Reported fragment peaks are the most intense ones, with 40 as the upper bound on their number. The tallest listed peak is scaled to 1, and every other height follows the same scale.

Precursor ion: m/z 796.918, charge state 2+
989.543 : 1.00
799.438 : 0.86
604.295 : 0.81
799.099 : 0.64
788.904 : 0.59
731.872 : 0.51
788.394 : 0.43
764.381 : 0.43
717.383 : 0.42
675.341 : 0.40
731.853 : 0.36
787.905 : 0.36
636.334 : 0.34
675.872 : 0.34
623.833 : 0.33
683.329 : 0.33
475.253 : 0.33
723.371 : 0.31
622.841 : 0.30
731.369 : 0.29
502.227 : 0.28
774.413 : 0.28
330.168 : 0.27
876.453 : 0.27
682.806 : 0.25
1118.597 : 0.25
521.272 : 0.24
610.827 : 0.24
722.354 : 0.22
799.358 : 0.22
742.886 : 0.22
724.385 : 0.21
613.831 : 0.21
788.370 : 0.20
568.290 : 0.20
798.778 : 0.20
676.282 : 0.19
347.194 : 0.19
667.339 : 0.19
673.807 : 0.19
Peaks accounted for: y3 +SQL 347.19, y5 +GA 475.25, y6 +E 604.30, y7 +I 717.38, b5 521.27, b9 876.45, b10 +I 989.54, b11 +E 1118.60, b13++ +GA 623.83, b14++ +S 667.34, b15++ +Q 731.37, y3-NH3 330.17, b15-H2O++ 722.35, parent-H2O++ 787.91, parent-NH3++ 788.39, b15++ isotope 731.87
Putative IDs:
  YKGTAGNALIEGASQL: 0.90
Modified residues: none
Formula: C69H113N19O24
Explained intensity: 44%
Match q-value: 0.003
Source protein: Fibrinogen beta chain (FGB, P02676)
Species: Bos taurus
Precursor neutral mass: 1591.821 Da

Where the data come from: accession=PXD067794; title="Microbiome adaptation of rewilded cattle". The biological source of the sample is Bos taurus. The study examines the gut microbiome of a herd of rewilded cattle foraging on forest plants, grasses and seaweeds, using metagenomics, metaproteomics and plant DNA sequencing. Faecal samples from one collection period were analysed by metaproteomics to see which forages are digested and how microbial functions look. Conditions of this sample: material: feces; setting: rewilded free-ranging herd, forest and coastal foraging; extract: microbial cell protein, in-gel tryptic digest. Enzyme: trypsin. MS/MS acquired on timsTOF Pro.